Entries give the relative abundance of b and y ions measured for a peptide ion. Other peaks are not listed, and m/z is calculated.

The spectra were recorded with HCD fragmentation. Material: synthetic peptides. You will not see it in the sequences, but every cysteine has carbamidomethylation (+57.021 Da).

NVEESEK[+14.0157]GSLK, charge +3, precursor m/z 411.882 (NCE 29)
510.764  1.000 (y(9)²⁺), 446.243  0.550 (y(8)²⁺), 147.113  0.300 (y(1)), 381.721  0.300 (y(7)²⁺), 560.298  0.210 (y(10)²⁺), 762.436  0.200 (y(7)), 214.119  0.090 (b(2)), 404.250  0.080 (y(4))
546.361  0.080 (y(5)), 891.478  0.080 (y(8)), 273.684  0.060 (y(5)²⁺), 260.197  0.040 (y(2)), 338.205  0.040 (y(6)²⁺), 675.404  0.030 (y(6)), 1020.521  0.020 (y(9))

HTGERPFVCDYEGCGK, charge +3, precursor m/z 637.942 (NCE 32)
887.880  1.000 (y(15)²⁺), 837.356  0.660 (y(14)²⁺), 421.186  0.400 (y(4)), 204.134  0.360 (y(2)), 239.114  0.360 (b(2)), 600.267  0.300 (b(10)²⁺), 713.292  0.230 (y(6)), 147.113  0.190 (y(1))
364.165  0.130 (y(3)), 746.320  0.130 (b(12)²⁺), 681.798  0.120 (b(11)²⁺), 988.350  0.120 (y(8)), 550.229  0.100 (y(5)), 774.830  0.080 (b(13)²⁺), 828.319  0.080 (y(7)), 1331.539  0.070 (y(11))
462.738  0.060 (b(8)²⁺), 744.324  0.050 (y(12)²⁺), 924.469  0.040 (b(8)), 1199.526  0.040 (b(10)), 413.204  0.030 (b(7)²⁺), 666.273  0.030 (y(11)²⁺), 883.357  0.030 (b(15)²⁺), 1087.418  0.030 (y(9))
425.178  0.020 (b(4)), 542.753  0.020 (b(9)²⁺)

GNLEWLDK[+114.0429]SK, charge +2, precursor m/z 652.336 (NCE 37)
172.072  1.000 (b(2)), 890.473  0.660 (y(6)), 591.310  0.580 (y(4)), 704.394  0.580 (y(5)), 476.283  0.460 (y(3)), 285.156  0.310 (b(3)), 1019.516  0.260 (y(7)), 234.145  0.160 (y(2))
147.113  0.080 (y(1)), 414.198  0.070 (b(4)), 600.278  0.040 (b(5)), 1132.600  0.040 (y(8))